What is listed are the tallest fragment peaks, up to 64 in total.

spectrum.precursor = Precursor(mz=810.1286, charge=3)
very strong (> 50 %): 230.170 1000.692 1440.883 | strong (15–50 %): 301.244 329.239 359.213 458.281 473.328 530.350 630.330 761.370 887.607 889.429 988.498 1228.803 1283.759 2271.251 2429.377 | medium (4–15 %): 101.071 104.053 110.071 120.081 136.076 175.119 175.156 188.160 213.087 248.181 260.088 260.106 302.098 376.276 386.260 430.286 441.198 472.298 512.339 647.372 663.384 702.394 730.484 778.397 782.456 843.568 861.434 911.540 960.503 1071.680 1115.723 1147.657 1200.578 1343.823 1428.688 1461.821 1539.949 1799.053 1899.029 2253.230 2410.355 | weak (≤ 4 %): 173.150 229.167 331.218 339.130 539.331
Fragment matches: 101.071 (immonium Q); 104.053 (immonium M); 213.087 (internal PD); 230.170 (tag ion); 260.106 (internal MQ); 301.244 (a1); 302.098 (internal EGD); 329.239 (b1); 376.276 (y1); 430.286 (a2); 441.198 (internal PDLD); 458.281 (b2); 473.328 (y2); 512.339 (y3-H2O); 530.350 (y3); 630.330 (b4); 761.370 (b5); 861.434 (a6); 887.607 (y4); 889.429 (b6); 911.540 (internal PDLDIK(+229.16)); 960.503 (a7); 988.498 (b7); 1000.692 (y5); 1115.723 (y6); 1200.578 (b9); 1228.803 (y7); 1343.823 (y8); 1428.688 (b11); 1440.883 (y9); 1539.949 (y10); 1799.053 (y12); 1899.029 (b13)
Proposed peptide: (+229.16)-VEGDMQVPDLDIK(+229.16)GPK(+229.16)
Match confidence: 99%
Competing matches: -
Mods: a TMT 6/10/11-plex tag on the N-terminus, a TMT 6/10/11-plex tag on K13 and a TMT 6/10/11-plex tag on K16
Molecular formula: C99[13C]12H185N22[15N]3O32S
Theoretical neutral mass: 2427.3652 Da
Explained intensity: 71%
Cleavages seen: 14 of 15
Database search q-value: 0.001
Source protein: Neuroblast differentiation-associated protein AHNAK (AHNAK, Q09666)
Protein's organism: Homo sapiens
Neutral mass: 2427.364 Da

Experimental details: organism=Homo sapiens. Conditions of this sample: material: esophageal biopsy; multiplexed: Barrett's esophagus, paired adjacent normal and non-Barrett's control biopsies. Digestion of the proteins employed trypsin. MS/MS acquired on Q Exactive HF-X. Peaks come from MaxQuant's processed lists, in which most multiply charged fragments are given as 1+.